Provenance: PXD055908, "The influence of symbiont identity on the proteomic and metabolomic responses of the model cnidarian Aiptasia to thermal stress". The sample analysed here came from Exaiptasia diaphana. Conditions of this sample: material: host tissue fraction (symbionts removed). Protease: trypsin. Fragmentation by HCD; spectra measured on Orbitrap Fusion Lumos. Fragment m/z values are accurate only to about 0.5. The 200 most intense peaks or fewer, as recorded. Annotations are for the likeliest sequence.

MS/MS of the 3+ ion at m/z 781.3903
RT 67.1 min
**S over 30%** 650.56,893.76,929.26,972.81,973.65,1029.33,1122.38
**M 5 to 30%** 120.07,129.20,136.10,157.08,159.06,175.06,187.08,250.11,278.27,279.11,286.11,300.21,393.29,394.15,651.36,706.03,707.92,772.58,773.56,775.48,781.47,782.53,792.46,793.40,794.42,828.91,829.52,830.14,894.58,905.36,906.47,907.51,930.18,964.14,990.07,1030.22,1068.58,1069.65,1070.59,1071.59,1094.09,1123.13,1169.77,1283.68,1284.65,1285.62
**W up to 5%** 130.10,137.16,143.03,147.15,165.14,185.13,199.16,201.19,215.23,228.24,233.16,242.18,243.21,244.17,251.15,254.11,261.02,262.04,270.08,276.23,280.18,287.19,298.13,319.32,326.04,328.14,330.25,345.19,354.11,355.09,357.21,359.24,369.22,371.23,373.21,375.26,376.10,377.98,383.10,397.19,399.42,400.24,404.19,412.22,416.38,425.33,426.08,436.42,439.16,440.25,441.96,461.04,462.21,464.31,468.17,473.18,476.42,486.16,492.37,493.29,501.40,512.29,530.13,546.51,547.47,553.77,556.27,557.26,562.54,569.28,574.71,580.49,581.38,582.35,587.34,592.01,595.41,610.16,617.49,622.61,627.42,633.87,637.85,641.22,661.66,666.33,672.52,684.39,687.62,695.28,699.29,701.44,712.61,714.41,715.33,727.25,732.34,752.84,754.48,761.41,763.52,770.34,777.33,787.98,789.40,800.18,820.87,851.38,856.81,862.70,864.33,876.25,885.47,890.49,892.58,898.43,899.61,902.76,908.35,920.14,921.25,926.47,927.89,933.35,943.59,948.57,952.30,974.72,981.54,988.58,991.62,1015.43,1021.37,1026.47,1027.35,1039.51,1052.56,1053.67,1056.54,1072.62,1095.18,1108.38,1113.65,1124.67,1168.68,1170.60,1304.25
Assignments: 175.06 is y(1) | 650.56 is y(10)++ | 707.92 is y(11)++ | 772.58 is y(12)++ | 828.91 is y(13)++ | 893.76 is y(14)++ | 929.26 is y(15)++ | 972.81 is y(16)++ | 1029.33 is y(17)++ | 1122.38 is y(19)++ | 157.08 is b(2) | 286.11 is b(3) | 486.16 is b(5) | 557.26 is b(6)
Putative peptide: VGELSAELEDLRNQLEQAD[Carbamidomethyl]R
Confidence: 40%
Next best: VGELSAELEDLRNQLE[Carbamidomethyl]QADR 30%
Same sequence; the site is what is uncertain.
Precursor neutral mass: 2341.149 Da